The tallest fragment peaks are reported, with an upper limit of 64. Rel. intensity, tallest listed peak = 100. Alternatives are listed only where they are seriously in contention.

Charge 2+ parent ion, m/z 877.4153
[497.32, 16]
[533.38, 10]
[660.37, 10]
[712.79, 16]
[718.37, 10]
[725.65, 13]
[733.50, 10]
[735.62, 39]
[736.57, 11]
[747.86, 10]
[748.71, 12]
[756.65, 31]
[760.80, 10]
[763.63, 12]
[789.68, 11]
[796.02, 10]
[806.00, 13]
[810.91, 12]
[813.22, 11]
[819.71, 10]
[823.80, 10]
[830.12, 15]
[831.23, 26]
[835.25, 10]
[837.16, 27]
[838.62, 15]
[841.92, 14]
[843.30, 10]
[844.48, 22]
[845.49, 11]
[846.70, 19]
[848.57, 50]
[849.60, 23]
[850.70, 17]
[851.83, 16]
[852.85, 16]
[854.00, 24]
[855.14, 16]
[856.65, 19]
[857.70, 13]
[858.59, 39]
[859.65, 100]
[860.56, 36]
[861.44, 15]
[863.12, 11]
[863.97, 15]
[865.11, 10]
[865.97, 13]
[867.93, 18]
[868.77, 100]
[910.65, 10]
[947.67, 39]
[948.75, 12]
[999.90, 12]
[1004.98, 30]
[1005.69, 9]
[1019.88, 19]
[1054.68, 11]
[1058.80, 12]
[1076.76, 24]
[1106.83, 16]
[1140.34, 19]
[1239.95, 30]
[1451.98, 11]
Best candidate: EISNAYEVLSDDDKR
Posterior probability: 0.99
PTMs: none
Chemical formula: C73H116N20O30
Calculated mass: 1752.8166 Da
Mass error: -0.3 ppm
Cleavages seen: 10 of 14
Residues the ladder does not order: S3-A5, K14-R15
Interpreted peaks:
- 497.32: b5-H2O+
- 533.38: y4+
- 735.62: y6+
- 736.57: y6+ M+1
- 756.65: y13++
- 813.22: y14++
- 848.57: y7+
- 849.60: y7+ M+1
- 868.77: prec-H2O++
- 947.67: y8+
- 948.75: y8+ M+1
- 1019.88: b9+
- 1076.76: y9+
- 1106.83: b10+
- 1239.95: y10+
- 1451.98: b13+

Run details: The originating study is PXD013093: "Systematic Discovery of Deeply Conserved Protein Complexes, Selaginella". The sample comes from Selaginella moellendorffii. Experimental condition: run type: fraction series; material: green tissue; extract: native protein extract, size exclusion chromatography; fraction: SEC fraction 06. The enzyme used for digestion was trypsin. Mass spectrometer used: Orbitrap Fusion Lumos. Fragment masses are of low resolution, good to about 0.5 m/z.